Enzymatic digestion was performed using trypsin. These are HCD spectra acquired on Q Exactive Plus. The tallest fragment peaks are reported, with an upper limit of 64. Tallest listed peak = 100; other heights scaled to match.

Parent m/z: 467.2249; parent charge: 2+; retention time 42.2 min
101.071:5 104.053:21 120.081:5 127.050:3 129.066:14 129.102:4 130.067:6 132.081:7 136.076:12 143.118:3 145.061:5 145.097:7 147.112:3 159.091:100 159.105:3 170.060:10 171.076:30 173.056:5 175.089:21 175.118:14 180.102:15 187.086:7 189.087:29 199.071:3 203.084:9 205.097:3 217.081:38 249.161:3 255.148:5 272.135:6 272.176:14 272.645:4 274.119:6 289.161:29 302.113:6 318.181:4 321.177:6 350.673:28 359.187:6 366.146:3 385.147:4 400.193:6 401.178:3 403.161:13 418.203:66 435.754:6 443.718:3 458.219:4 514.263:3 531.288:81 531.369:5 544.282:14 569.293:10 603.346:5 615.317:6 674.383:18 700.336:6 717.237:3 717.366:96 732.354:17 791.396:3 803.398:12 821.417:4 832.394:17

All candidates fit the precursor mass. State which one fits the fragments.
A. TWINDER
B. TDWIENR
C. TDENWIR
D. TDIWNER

TDWIENR, option B. Matched b and y ions per candidate: 2 for A, 9 for B, 5 for C and 6 for D.

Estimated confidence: 99%
Identified fragments: 159.091 (immonium W) | 175.118 (y1) | 189.087 (a2) | 199.071 (b2-H2O) | 217.081 (b2) | 272.135 (y2-NH3) | 274.119 (internal DW-CO) | 289.161 (y2) | 302.113 (internal DW) | 350.673 (y5-NH3^2) | 359.187 (y5^2) | 385.147 (b3-H2O) | 400.193 (y3-H2O) | 401.178 (y3-NH3) | 403.161 (b3) | 418.203 (y3) | 458.219 (p-H2O^2) | 514.263 (y4-NH3) | 531.288 (y4) | 700.336 (y5-NH3) | 717.366 (y5) | 832.394 (y6)
Apparently also in the isolation window: MAYTFSSK (2+, m/z 467.72): 147.112 (y1) | 203.084 (b2) | 321.177 (y3) | 366.146 (b3) | 569.293 (y5) | 732.354 (y6)